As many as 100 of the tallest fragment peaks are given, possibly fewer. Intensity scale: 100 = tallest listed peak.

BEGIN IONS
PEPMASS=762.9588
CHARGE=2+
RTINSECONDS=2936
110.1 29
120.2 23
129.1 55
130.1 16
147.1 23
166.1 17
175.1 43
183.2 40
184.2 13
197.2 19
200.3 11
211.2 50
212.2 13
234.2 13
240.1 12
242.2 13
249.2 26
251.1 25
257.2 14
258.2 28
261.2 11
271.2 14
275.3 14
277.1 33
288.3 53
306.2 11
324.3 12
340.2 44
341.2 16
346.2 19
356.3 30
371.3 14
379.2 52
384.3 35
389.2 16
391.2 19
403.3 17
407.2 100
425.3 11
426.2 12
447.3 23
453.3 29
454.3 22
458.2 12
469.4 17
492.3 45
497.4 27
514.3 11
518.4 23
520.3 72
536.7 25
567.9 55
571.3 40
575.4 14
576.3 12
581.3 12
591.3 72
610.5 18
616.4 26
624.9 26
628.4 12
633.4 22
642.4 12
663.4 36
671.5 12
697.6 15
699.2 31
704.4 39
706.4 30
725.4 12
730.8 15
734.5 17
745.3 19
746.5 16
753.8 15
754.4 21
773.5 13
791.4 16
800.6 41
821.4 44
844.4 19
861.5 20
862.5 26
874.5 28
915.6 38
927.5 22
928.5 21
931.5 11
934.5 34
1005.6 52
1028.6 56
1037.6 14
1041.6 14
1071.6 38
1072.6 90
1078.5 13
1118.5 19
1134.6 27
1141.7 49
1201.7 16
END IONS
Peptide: KAAILLDTKGPEIR, confident
Modifications: none | Error: -0.3 ppm | Explained intensity: 23% | Bonds covered: 11 of 13 | Measured neutral mass: 1523.903 Da | Order not shown by the fragments: T8-K9, P11-E12
Interpreted peaks: y9 (1028.6), y2 (288.3), y10 (1141.7), y1 (175.1), y7 (800.6), b2-NH3 (183.2), y5 (571.3), y8 (915.6), y12++ (663.4), b4 (384.3), y13++ (699.2), a4 (356.3), b5 (497.4), b6 (610.5), a5 (469.4), b3 (271.2), b7 (725.4), y4 (514.3), b2 (200.3)

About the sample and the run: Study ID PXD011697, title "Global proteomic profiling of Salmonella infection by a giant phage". The sample was obtained from Salmonella phage SPN3US. Proteins were cut into peptides with trypsin. Run on Orbitrap Fusion Lumos. Fragment m/z values are accurate only to about 0.5.